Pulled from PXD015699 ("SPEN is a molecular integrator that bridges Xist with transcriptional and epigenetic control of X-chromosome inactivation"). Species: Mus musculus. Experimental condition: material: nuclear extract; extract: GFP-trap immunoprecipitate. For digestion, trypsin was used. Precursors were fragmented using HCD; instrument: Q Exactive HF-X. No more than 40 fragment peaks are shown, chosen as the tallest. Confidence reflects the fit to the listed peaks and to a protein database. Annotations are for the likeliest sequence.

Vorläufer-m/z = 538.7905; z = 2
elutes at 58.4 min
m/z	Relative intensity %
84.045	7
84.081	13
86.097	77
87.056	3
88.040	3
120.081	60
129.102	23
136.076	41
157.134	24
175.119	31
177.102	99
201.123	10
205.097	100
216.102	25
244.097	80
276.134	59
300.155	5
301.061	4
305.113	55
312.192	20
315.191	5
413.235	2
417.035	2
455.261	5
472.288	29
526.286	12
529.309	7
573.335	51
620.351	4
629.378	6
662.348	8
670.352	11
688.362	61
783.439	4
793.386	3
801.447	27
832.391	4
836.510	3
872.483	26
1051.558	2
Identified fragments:
205.097  b2
177.102  a2
86.097  imm L/I
688.362  y6
120.081  imm F
276.134  b3
573.335  y5
175.119  y1
472.288  y4
801.447  y7
872.483  y8
670.352  y6-H2O
201.123  SL internal
455.261  y4-NH3
300.155  ALD internal
783.439  y7-H2O
88.040  imm D
Suggested sequence: GFALDTPSLR (confidence 99%)
Elemental formula: C48H77N13O15
Backbone bonds with an ion: 6 of 9
Precursor neutral mass: 1075.566 Da